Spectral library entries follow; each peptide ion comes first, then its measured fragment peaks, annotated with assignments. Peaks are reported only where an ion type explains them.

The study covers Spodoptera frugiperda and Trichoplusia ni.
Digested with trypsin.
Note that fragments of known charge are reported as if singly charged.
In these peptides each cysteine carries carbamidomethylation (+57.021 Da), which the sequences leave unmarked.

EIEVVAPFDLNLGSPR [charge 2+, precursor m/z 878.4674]
    201.12 <2%> int(EV-28)
    215.14 <10%> a2
    225.12 <7%> b2-18
    229.12 <7%> int(EV)
    243.13 <10%> b2
    272.17 <3%> y2
    310.18 <1%> int(EVV-18)
    328.19 <2%> int(EVV)
    342.20 <3%> int(IEV)
    354.17 <11%> b3-18
    360.16 <2%> int(PFD)
    372.18 <19%> b3
    416.23 <3%> y4
    453.23 <8%> b4-18
    471.25 <14%> b4
    552.30 <1%> b5-18
    643.35 <3%> y6
    756.44 <17%> y7
    871.46 <4%> y8
    1018.54 <2%> y9
    1098.56 <1%> y10-17
    1115.59 <100%> y10
    1186.62 <59%> y11
    1285.69 <35%> y12
    1384.76 <7%> y13
Confidence: near certain

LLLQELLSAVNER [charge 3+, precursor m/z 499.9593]
    175.12 <7%> y1
    183.11 <3%> int(LS-18)
    199.18 <21%> a2
    201.12 <23%> int(LS)
    227.18 <15%> b2
    242.15 <6%> int(LQ)
    258.11 <5%> int(QE)
    371.19 <16%> int(LQE)
    418.20 <22%> y3
    484.28 <14%> int(LLQE)
    517.27 <41%> y4
    580.34 <4%> b5-17
    588.31 <30%> y5
    597.36 <19%> b5
    675.34 <100%> y6
    710.45 <8%> b6
    788.43 <16%> y7
Confidence: near certain

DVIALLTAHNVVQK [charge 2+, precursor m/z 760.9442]
    129.10 <38%> y1-18
    147.11 <15%> y1
    185.13 <12%> int(IA)
    187.11 <27%> a2
    215.10 <40%> b2
    228.13 <11%> int(VQ)
    258.15 <10%> y2-17
    275.17 <9%> y2
    328.19 <63%> b3
    399.22 <100%> b4
    512.31 <34%> b5
    587.36 <13%> y5
    724.41 <16%> y6
    795.45 <15%> y7
    896.50 <67%> y8
    1009.58 <77%> y9
    1048.57 <30%> b10
    1122.67 <52%> y10
    1193.70 <33%> y11
    1246.74 <16%> b12
Confidence: near certain

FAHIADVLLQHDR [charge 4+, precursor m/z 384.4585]
    120.08 <100%> F immonium
    157.13 <11%> int(IA-28)
    175.12 <56%> y1
    181.11 <5%> int(AH-28)
    185.13 <3%> int(IA)
    187.11 <15%> int(DV-28)
    209.10 <35%> int(AH)
    214.11 <6%> y3^2+
    215.10 <12%> int(DV)
    269.13 <10%> y4-18^2+
    269.62 <11%> y4-17^2+
    290.15 <12%> y2
    322.19 <4%> int(AHI)
    334.68 <10%> y5^2+
    338.16 <4%> b3-18
    356.17 <60%> b3
    391.22 <4%> y6^2+
    410.18 <4%> y3-17
    427.20 <60%> y3
    437.22 <11%> int(HIAD)
    469.26 <4%> b4
    537.25 <11%> y4-18
    538.24 <20%> y4-17
    555.26 <69%> y4
    651.33 <4%> y5-17
    655.32 <23%> b6
    668.35 <65%> y5
    781.43 <29%> y6
Confidence: near certain

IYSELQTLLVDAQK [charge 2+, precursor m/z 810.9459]
    129.10 <12%> y1-18
    130.09 <7%> y1-17
    136.08 <80%> Y immonium
    147.11 <10%> y1
    217.08 <28%> int(SE)
    242.15 <14%> int(LQ)
    249.16 <100%> a2
    251.10 <10%> int(YS)
    277.15 <36%> b2
    330.17 <8%> int(SEL)
    343.20 <9%> int(LQT)
    346.21 <12%> y3
    461.24 <56%> y4
    493.22 <9%> b4
    543.27 <9%> y5-17
    560.30 <44%> y5
    673.39 <39%> y6
    786.46 <10%> y7
    887.51 <38%> y8
    888.52 <43%> y8 isotope
    998.56 <24%> y9-17
    1344.72 <14%> y12
Confidence: near certain

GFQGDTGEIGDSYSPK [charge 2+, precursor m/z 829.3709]
    120.08 <18%> F immonium
    129.10 <4%> y1-18
    147.11 <3%> y1
    177.10 <58%> a2
    186.09 <8%> int(QG)
    205.10 <22%> b2
    217.08 <3%> int(DT)
    226.16 <7%> y2-18
    244.17 <38%> y2
    276.14 <3%> int(FQ)
    288.12 <3%> int(TGE)
    301.12 <11%> int(QGD)
    331.20 <32%> y3
    333.16 <10%> b3
    494.26 <8%> y4
    581.30 <29%> y5
    606.25 <2%> b6
    696.32 <8%> y6
    753.34 <71%> y7
    866.43 <48%> y8
    995.47 <16%> y9
    1034.47 <3%> y10-18
    1052.49 <55%> y10
    1153.53 <50%> y11
    1268.56 <16%> y12
    1307.59 <4%> y13-18
    1325.59 <100%> y13
    1435.63 <15%> y14-18
    1436.61 <14%> y14-17
    1453.63 <3%> y14
Confidence: near certain